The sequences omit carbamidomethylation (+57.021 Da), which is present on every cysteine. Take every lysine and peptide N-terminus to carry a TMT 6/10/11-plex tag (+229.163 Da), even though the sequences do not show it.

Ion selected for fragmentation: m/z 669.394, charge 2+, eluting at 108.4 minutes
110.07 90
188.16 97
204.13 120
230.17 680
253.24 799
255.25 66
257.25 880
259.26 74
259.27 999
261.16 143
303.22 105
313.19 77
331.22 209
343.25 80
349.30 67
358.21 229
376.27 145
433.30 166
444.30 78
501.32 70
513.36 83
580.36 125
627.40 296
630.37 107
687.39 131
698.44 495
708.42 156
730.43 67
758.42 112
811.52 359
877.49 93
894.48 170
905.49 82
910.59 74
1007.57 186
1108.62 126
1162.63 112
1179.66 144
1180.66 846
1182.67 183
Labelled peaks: 376.27 -> y1, 433.30 -> y2, 580.36 -> y3, 708.42 -> y5, 894.48 -> y7, 1007.57 -> y8, 331.22 -> b1, 444.30 -> b2, 501.32 -> b3, 630.37 -> b4, 687.39 -> b5, 758.42 -> b6, 905.49 -> b7, 303.22 -> a1, 730.43 -> a6, 877.49 -> a7, 230.17 -> whole tag
Match: TLGEGAFGK
Estimated probability: 99%
Other contenders: nothing close
Explained intensity: 29%; Backbone bonds with an ion: 8 of 8; From protein: non-specific serine/threonine protein kinase (MGAL_10B009719, A0A8B6DTD9); Measured neutral mass: 1336.773 Da; Order not fixed by the main ion series: none

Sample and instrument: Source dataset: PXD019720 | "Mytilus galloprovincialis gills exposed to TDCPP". The biological material was derived from Mytilus galloprovincialis. Conditions of this sample: run type: fraction series; material: gills; mixed conditions: control, solvent control (acetone) and TDCPP 10 µg/L at 7 and 28 days; extract: high pH reversed-phase peptide fraction; fraction: fraction 6. The protein sample was treated with trypsin for digestion. Instrument: LTQ Orbitrap Elite.